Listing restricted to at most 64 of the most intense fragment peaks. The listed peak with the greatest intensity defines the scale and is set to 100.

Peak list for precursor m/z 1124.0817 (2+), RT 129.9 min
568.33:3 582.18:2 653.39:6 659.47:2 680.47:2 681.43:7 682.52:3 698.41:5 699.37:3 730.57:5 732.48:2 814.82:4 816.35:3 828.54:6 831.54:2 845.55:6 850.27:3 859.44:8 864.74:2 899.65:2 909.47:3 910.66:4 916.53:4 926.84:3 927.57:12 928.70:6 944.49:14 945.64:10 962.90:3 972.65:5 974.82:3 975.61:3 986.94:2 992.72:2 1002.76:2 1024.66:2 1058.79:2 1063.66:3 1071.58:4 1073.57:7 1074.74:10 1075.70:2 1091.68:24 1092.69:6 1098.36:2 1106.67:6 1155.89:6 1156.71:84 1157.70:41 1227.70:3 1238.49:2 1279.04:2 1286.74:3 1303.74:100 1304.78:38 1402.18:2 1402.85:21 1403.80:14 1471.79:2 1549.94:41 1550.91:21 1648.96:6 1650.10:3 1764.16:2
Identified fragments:
| m/z | ion |
|---|---|
| 659.47 | y6 |
| 730.57 | y7 |
| 859.44 | y8 |
| 972.65 | y9 |
| 1156.71 | y11 |
| 1303.74 | y12 |
| 1402.85 | y13 |
| 1549.94 | y14 |
| 1648.96 | y15 |
| 698.41 | b7 |
| 845.55 | b8 |
| 944.49 | b9 |
| 1091.68 | b10 |
| 1286.74 | y12-NH3 |
| 680.47 | b7-H2O |
| 681.43 | b7-NH3 |
| 828.54 | b8-NH3 |
| 927.57 | b9-NH3 |
| 1073.57 | b10-H2O |
| 1074.74 | b10-NH3 |
| 916.53 | a9 |
| 1063.66 | a10 |
| 682.52 | b7-NH3 isotope |
| 699.37 | b7 isotope |
| 928.70 | b9-NH3 isotope |
| 945.64 | b9 isotope |
| 1075.70 | b10-NH3 isotope |
| 1092.69 | b10 isotope |
| 1157.70 | y11 isotope |
| 1304.78 | y12 isotope |
| 1403.80 | y13 isotope |
| 1550.91 | y14 isotope |
| 1650.10 | y15 isotope |
Proposed sequence: LQGDANVFVFPSLEAGNIGYK[Label:13C(6)15N(2)] (confidence 80%) / IQGDANVFVFPSLEAGNIGYK[Label:13C(6)15N(2)] (confidence 15%)
Leucine and isoleucine cannot be told apart here.

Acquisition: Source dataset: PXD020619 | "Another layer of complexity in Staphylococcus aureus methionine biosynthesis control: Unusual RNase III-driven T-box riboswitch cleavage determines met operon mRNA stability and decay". Organism of origin: Staphylococcus aureus subsp. aureus str. Newman. The digestion used trypsin. Fragmentation method: CID. Fragment masses are of low resolution, good to about 0.5 m/z.